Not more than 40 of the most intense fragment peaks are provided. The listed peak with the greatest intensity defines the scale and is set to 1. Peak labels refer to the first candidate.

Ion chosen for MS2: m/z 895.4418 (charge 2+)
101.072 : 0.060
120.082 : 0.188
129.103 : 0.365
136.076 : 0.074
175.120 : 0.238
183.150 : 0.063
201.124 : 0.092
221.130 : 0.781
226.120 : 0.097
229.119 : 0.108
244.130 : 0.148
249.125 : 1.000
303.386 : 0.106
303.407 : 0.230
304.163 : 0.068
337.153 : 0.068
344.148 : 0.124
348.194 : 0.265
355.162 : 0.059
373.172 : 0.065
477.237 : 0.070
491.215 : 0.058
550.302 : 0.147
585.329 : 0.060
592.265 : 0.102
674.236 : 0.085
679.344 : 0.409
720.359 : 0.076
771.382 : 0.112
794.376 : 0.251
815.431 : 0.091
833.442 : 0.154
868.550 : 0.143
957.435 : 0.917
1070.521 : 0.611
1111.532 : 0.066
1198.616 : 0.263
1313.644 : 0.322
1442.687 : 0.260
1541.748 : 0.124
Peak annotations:
175.120 y1
304.163 y2
550.302 y4
679.344 y5
794.376 y6
957.435 y7
1070.521 y8
1198.616 y9
1313.644 y10
1442.687 y11
1541.748 y12
771.382 y12++
249.125 b2
348.194 b3
477.237 b4
592.265 b5
720.359 b6
833.442 b7
1111.532 b9
815.431 b7-H2O
221.130 a2
201.124 internal VE-CO
229.119 internal VE
244.130 internal DK
344.148 internal VED
355.162 internal EDK-H2O
373.172 internal EDK
491.215 internal FVED
120.082 Imm-F
136.076 Imm-Y
Matches: {"TFVEDKIYDEFVER": "99%"}
PTMs: none | Formula: C82H120N18O27 | Backbone bonds with an ion: 11 of 13 | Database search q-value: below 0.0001 | Measured neutral mass: 1788.869 Da | Residues the ladder does not order: T1-F2, F11-V12

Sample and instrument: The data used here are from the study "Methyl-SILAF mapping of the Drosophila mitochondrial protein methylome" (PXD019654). The origin of the sample is Drosophila melanogaster. The study maps mitochondrial protein methylation in Drosophila larvae using stable isotope labelling of amino acids in flies (methyl-SILAF) on holidic food. These runs appear to test whether folate species contribute methyl groups to proteins: larvae were fed heavy-labelled serine and total lysates were compared with a background run. The protease here was trypsin. Frag. method: HCD.